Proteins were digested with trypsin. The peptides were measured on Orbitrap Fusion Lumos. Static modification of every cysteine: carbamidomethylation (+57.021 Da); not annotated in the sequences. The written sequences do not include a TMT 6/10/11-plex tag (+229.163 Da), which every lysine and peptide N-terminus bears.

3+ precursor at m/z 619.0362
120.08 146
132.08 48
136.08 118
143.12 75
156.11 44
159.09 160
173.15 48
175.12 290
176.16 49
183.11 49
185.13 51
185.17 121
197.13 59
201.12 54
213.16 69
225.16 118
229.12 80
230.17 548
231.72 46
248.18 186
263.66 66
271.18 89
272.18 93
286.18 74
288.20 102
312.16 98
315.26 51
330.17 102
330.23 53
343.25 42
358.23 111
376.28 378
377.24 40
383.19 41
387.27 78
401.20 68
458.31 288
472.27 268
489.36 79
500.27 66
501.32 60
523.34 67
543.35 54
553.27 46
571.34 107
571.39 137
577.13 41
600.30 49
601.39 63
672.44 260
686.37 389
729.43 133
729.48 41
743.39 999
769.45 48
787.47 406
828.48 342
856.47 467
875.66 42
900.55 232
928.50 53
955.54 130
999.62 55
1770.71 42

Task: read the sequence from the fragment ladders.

The precursor's neutral mass is 1854.087 Da, given m/z 619.0362 and charge 3+.

The y series is read from the C-terminus and starts from water plus a proton (19.018):
y1 175.12: +156.10 = R
y2 288.20: +113.08 = L/I
y3 387.27: +99.07 = V
y4 458.31: +71.04 = A
y5 571.39: +113.08 = L/I
y6 672.44: +101.05 = T
y7 787.47: +115.03 = D
y8 900.55: +113.08 = L/I
y9 999.62: +99.07 = V
Last y -> MH+ (whole peptide): 855.47 = a gap, not read here

b series, read from the N-terminus, starting from a proton (1.007):
b1 358.23: +357.22 = Q with the terminal +229.16
b2 472.27: +114.04 = N
b3 571.34: +99.07 = V
b4 686.37: +115.03 = D
b5 743.39: +57.02 = G
b6 856.47: +113.08 = L/I
b7 955.54: +99.07 = V

We match the spectrum to QNVDGLVLDTLAVIR, calculated mass 1854.078 Da. The steps do not tell L from I, so the letters chosen there are not shown by the ladders.

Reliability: almost certain, 99%
Ion assignments:
b5	743.39
cleaved tag	230.17
b6	856.47
y7	787.47
b4	686.37
a6	828.48
y1	175.12
y4	458.31
b2	472.27
y6	672.44
y8	900.55
y5	571.39
b7	955.54
int LV-CO	185.17
b1	358.23
b3	571.34
y2	288.20
int LDT	330.17
int LDT-H2O	312.16
y2-NH3	271.18
int LD	229.12
y3	387.27
int TLA	286.18
int LV	213.16
int DTLA	401.20
y9	999.62
a3	543.35
int LD-CO	201.12
a1	330.23
int LA	185.13
y7-H2O	769.45